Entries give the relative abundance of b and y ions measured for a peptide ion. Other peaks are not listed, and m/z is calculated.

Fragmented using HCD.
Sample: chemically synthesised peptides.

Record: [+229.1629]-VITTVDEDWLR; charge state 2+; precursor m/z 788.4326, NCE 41
175.119 76 y1
288.203 10 y2
329.239 80 b1
417.193 4 y6++
442.323 34 b2
474.282 100 y3
543.370 21 b3
589.309 15 y4
644.418 22 b4
718.352 41 y5
743.486 8 b5
833.379 5 y6
858.513 20 b6
932.447 4 y7
987.556 4 b7
1033.495 5 y8
1102.583 25 b8
1134.543 9 y9
1247.627 10 y10

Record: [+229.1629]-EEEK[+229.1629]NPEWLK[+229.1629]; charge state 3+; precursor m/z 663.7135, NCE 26
359.213 11 b1
376.276 32 y1
451.271 11 y5++
487.782 16 b4++
488.255 11 b2
489.360 26 y2
544.803 100 b5++
593.329 11 b6++
617.298 11 b3
657.851 95 b7++
675.439 47 y3
686.921 21 y7++
750.890 37 b8++
804.482 5 y4
807.432 26 b9++
815.964 16 y9++
901.534 37 y5
1015.577 5 y6
1088.599 5 b5

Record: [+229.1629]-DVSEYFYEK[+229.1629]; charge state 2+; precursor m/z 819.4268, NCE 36
345.197 100 b1
376.276 81 y1
444.266 39 b2
505.318 35 y2
531.298 25 b3
660.340 74 b4
668.382 51 y3
815.450 42 y4
823.404 64 b5
970.472 51 b6
978.513 35 y5
1107.556 11 y6
1133.535 20 b7
1194.588 36 y7
1262.578 25 b8
1293.656 23 y8

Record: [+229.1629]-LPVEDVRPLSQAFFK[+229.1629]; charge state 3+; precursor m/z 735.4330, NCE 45
343.254 100 b1
376.276 41 y1
440.307 8 b2
519.811 2 b7++
523.344 36 y2
539.375 16 b3
583.842 2 y8++
661.893 3 y9++
668.418 13 b4
670.413 24 y3
711.427 32 y10++
732.425 1 b11++
741.450 18 y4
768.940 1 y11++
783.445 44 b5
833.462 1 y12++
869.508 5 y5
882.513 5 b6
931.522 7 y14++
956.540 12 y6
1069.624 3 y7
1166.677 13 y8

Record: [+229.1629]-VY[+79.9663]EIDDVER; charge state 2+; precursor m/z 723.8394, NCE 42
175.119 100 y1
304.162 13 y2
329.239 38 b1
403.230 84 y3
518.257 54 y4
572.268 16 b2
633.284 9 y5
701.311 42 b3
746.368 8 y6
814.395 11 b4
875.411 4 y7
929.422 21 b5
1044.449 42 b6
1118.440 6 y8
1143.517 2 b7
1272.560 5 b8

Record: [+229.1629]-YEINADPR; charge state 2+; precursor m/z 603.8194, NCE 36
175.119 17 y1
272.172 100 y2
393.234 6 b1
522.276 16 b2
635.360 6 b3
685.363 2 y6
749.403 7 b4
814.405 1 y7
820.440 5 b5
935.467 50 b6

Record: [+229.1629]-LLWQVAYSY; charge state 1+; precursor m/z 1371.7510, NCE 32
343.254 26 b1
456.338 50 b2
642.418 40 b3
770.476 100 b4
869.545 64 b5
940.582 60 b6
1103.645 23 b7
1190.677 9 b8

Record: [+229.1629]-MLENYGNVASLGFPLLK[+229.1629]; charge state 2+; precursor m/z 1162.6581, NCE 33
361.211 30 b1
376.276 67 y1
474.295 22 b2
489.360 29 y2
602.444 3 y3
603.337 32 b3
699.497 100 y4
717.380 26 b4
846.565 12 y5
880.444 19 b5
903.586 33 y6
937.465 9 b6
1016.671 10 y7
1051.508 19 b7
1103.703 15 y8
1150.576 20 b8
1174.740 18 y9
1221.614 13 b9
1273.808 4 y10
1308.646 8 b10
1387.851 2 y11
1421.730 6 b11
1444.873 7 y12
1478.751 6 b12
1607.936 2 y13
1625.819 7 b13

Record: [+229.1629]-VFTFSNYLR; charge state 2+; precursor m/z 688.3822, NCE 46
175.119 100 y1
288.203 12 y2
329.239 62 b1
451.266 9 y3
476.307 42 b2
565.309 6 y4
577.355 56 b3
652.341 6 y5
724.423 26 b4
799.410 5 y6
811.455 23 b5
900.457 8 y7
925.498 16 b6
1047.526 10 y8

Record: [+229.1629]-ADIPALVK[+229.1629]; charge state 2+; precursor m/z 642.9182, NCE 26
301.207 11 b1
376.276 28 y1
378.763 2 y5++
416.234 87 b2
475.344 12 y2
529.318 77 b3
588.428 7 y3
626.371 3 b4
659.465 5 y4
697.408 7 b5
756.518 100 y5
810.492 13 b6
869.602 39 y6
909.561 14 b7
984.629 10 y7

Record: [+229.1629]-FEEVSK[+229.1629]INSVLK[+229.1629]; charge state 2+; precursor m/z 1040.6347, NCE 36
376.276 100 y1
377.239 19 b1
489.360 49 y2
506.281 12 b2
588.428 10 y3
630.426 12 y7++
635.324 43 b3
675.460 20 y4
746.924 26 b9++
787.998 10 y10++
789.503 36 y5
796.458 24 b10++
821.424 12 b5
852.519 25 y11++
902.587 29 y6
1178.682 30 b6
1291.766 22 b7
1405.809 17 b8
1591.910 13 b10
1704.994 14 b11

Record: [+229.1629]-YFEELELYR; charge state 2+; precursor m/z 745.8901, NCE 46
175.119 86 y1
338.182 12 y2
393.234 53 b1
451.266 26 y3
540.302 32 b2
580.309 6 y4
669.345 64 b3
693.393 16 y5
798.387 100 b4
822.436 10 y6
911.471 19 b5
951.478 3 y7
1040.514 11 b6
1098.547 6 y8
1316.661 2 b8

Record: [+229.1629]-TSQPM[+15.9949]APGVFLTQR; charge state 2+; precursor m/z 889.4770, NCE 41
175.119 59 y1
303.178 18 y2
331.218 60 b1
404.225 13 y3
418.250 85 b2
459.264 2 y8++
517.309 14 y4
546.308 100 b3
643.361 11 b4
664.378 14 y5
763.446 5 y6
790.397 8 b5
820.468 6 y7
861.434 10 b6
917.520 50 y8
988.557 27 y9
1015.508 3 b8
1114.576 2 b9
1261.645 2 b10

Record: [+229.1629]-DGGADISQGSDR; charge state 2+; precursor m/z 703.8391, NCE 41
175.119 65 y1
290.146 4 y2
345.197 69 b1
377.178 1 y3
402.219 6 b2
434.199 8 y4
459.240 7 b3
530.277 12 b4
562.258 4 y5
645.304 100 b5
649.290 10 y6
758.388 21 b6
762.374 69 y7
845.420 10 b7
877.401 5 y8
948.438 1 y9
973.479 5 b8
1030.500 1 b9
1062.481 70 y11
1232.559 10 b11